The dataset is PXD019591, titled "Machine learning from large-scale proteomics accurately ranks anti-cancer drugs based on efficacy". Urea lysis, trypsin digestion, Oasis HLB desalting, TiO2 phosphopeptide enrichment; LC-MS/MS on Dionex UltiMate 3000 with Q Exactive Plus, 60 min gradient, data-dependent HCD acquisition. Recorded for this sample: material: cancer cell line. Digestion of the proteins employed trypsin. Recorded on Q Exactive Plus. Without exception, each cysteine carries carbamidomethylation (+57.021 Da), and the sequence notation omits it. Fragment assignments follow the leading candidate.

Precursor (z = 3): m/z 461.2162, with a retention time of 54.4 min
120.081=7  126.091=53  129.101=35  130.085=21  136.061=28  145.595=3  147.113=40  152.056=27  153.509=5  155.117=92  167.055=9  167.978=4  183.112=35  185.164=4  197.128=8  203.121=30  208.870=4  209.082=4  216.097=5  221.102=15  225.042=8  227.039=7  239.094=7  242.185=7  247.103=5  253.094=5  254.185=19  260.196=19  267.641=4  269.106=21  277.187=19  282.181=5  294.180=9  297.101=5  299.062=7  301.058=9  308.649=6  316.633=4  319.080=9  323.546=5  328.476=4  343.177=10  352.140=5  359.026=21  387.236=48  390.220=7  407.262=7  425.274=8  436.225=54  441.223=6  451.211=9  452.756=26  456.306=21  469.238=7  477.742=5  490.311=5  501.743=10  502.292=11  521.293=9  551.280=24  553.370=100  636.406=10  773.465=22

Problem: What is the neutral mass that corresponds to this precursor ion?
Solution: Result 1380.627 Da; calc: (m/z − 1.00728) × 3.

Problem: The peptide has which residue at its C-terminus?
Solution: That is lysine (K).

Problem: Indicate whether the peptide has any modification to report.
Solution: Yes. Present: phosphorylation on S1 and phosphorylation on T6.

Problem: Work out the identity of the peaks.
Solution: [(553.37, "y5"), (436.23, "y7^2"), (387.24, "y7-98^2"), (147.11, "y1"), (129.10, "y1-18"), (183.11, "b2-98"), (452.76, "y8-98^2"), (551.28, "y9^2"), (773.47, "y7-98"), (269.11, "internal-MH"), (130.09, "y1-17"), (260.20, "y2"), (277.19, "y5^2"), (502.29, "y9-98^2"), (501.74, "y8^2"), (636.41, "y6-98"), (319.08, "internal-HT[Phospho]"), (294.18, "internal-PPV"), (197.13, "internal-PV"), (407.26, "internal-PPVL"), (242.19, "y2-18"), (253.09, "a2"), (282.18, "b3-98")]

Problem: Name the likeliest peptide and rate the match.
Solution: S[Phospho]LVMHT[Phospho]PPVLK - 99%

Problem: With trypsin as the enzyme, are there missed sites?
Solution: It has none.

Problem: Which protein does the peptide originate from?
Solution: Proliferation marker protein Ki-67 (MKI67, P46013), residues 538 to 548.

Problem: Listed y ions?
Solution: y1, y2, y5, y7, y8 and y9.